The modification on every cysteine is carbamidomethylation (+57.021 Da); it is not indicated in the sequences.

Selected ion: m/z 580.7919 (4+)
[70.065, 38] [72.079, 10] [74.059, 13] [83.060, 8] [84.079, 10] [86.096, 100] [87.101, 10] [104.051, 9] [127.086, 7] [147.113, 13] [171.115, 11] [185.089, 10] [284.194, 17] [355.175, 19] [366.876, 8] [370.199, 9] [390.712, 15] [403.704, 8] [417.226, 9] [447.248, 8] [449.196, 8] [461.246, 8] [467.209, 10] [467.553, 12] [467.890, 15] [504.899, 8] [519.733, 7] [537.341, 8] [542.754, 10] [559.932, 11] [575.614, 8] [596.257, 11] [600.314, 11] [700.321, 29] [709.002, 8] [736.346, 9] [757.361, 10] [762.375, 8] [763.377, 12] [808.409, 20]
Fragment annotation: 147.113 is y1 +K, 542.754 is y10^2, 700.321 is y13^2 +PSM, 467.209 is y13^3, 504.899 is y14^3 +L, 736.346 is y20^3, 596.257 is b5, 355.175 is b6^2 +L, 808.409 is b7 +V, 461.246 is b8^2 +L, 70.065 is Imm-P, 72.079 is Imm-V, 86.096 is Imm-L/I, 104.051 is Imm-M
Candidates: {"ICANHLVLPSMSVQEHAGNDK": "probable, 90%"}
Modified residues: only the fixed ones
Elemental formula: C97H158N30O32S2
Precursor mass error: +12.3 ppm
Protein: Ran-binding protein 1-b-like protein (L484_007590, W9RUR3)
Location: 95-115
Neutral mass: 2319.138 Da
Residues the ladder does not order: C2-H5, P9-M11, S12-D20

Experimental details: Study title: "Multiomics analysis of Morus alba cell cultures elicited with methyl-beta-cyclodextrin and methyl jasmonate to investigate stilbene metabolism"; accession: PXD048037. Sample source (organism): Morus alba. The proteins had been digested by trypsin. Peptides were fragmented with CID and the spectra were recorded on 6550 iFunnel Q-TOF LC/MS.